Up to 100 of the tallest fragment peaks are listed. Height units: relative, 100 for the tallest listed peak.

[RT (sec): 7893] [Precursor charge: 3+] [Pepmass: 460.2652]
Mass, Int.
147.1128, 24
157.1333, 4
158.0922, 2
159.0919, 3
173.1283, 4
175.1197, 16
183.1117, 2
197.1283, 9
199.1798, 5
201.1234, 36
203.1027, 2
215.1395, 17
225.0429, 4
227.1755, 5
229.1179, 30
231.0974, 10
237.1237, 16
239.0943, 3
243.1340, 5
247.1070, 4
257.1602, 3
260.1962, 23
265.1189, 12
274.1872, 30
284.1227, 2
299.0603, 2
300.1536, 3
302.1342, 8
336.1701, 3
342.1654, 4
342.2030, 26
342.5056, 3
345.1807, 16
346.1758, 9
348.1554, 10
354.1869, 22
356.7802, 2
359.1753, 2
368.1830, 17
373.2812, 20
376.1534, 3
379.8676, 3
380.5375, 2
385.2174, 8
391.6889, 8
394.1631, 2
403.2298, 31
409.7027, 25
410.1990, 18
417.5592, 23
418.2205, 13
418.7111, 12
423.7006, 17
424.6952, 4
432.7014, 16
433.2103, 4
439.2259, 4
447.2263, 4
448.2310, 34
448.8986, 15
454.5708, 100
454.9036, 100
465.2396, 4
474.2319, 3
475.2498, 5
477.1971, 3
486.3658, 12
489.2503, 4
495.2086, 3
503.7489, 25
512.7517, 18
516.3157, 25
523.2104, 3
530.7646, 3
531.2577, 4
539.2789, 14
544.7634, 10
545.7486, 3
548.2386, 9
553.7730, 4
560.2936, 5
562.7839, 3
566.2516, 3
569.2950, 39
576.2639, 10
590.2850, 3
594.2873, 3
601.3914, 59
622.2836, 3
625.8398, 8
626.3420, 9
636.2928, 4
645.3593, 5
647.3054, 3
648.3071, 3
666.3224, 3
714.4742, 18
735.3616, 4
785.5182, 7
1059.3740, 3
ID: VTYTEAIDILLK (confidence 0.99)
Molecular formula: C64H107N13O20
Calculated monoisotopic mass: 1377.7755 Da
Bonds covered: 9 of 11
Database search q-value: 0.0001
Species: Bdellovibrio bacteriovorus
Measured neutral mass: 1377.774 Da
Order not shown by the fragments: V1-T2, Y3-T4
Fragment ions: y1+ +K at 147.1128, y2+ +L at 260.1962, y3+ +L at 373.2812, y4+ +I at 486.3658, y5+ +D at 601.3914, y6+ +I at 714.4742, y7+ +A at 785.5182, b2+ +VT at 201.1234, b4+ +YT at 465.2396, b2-H2O+ at 183.1117, b3-H2O+ at 346.1758, b4-H2O+ at 447.2263, b5-H2O+ at 576.2639, b6-H2O+ at 647.3054, a2+ at 173.1283

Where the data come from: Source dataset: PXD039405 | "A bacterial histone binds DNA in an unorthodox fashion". Recorded for this sample: organism: Bdellovibrio bacteriovorus; material: cells; extract: whole cell extract; method: Q Exactive, HCD, 120 min gradient. The sample was digested using trypsin. Which fragmentation method? HCD.